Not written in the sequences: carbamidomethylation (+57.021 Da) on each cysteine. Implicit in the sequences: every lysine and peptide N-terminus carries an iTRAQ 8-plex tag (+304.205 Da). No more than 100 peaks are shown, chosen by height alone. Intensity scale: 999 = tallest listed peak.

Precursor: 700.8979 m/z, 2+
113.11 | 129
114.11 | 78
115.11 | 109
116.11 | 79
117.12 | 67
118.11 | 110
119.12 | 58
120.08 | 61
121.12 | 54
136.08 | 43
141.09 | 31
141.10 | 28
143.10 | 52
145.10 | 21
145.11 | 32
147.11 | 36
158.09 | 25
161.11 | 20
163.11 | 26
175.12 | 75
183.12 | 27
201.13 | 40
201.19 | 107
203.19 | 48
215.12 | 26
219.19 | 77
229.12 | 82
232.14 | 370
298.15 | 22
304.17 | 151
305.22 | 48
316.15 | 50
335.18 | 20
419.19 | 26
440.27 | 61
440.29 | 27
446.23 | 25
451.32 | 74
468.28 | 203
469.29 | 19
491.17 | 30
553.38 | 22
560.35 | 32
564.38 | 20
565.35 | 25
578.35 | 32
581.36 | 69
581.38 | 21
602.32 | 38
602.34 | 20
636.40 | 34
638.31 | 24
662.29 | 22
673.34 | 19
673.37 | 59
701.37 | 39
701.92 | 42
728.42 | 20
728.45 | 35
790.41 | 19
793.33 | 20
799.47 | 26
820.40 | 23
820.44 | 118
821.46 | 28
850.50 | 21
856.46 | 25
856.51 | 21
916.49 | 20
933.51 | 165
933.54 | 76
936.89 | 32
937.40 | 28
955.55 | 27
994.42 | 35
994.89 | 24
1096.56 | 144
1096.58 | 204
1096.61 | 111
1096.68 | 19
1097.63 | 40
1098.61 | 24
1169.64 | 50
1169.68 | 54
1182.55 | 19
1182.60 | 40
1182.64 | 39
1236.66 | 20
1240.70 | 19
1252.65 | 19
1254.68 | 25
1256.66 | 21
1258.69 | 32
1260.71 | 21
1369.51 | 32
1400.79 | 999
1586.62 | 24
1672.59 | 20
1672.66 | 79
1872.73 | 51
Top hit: YLFAGVVDGR
Match confidence: very high, 99%
Modified residues: only the fixed ones
Error: +3.3 ppm
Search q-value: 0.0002
Ions assigned: y1 at 175.12, y2 at 232.14, y4 at 446.23, y6 at 602.32, y7 at 673.37, y8 at 820.44, y9 at 933.51, b1 at 468.28, b2 at 581.36, b3 at 728.42, b4 at 799.47, b5 at 856.51, b6 at 955.55, b8 at 1169.64, y1-NH3 at 158.09, y2-NH3 at 215.12, y9-NH3 at 916.49, a1 at 440.27, a2 at 553.38, precursor at 1400.79, imm. Y at 136.08, whole tag at 305.22, reporter at 113.11, reporter at 114.11, reporter at 115.11, reporter at 116.11, reporter at 117.12, reporter at 118.11, reporter at 119.12

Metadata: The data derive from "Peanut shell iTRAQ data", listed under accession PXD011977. The sample was taken from Arachis hypogaea. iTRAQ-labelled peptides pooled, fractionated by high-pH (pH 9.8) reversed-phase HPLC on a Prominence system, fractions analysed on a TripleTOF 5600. Sample details: run type: fraction series; material: shell; extract: high-pH reversed-phase peptide fraction; itraq channels: mixed treatment conditions. Digestion enzyme: trypsin. Instrument = TripleTOF 5600.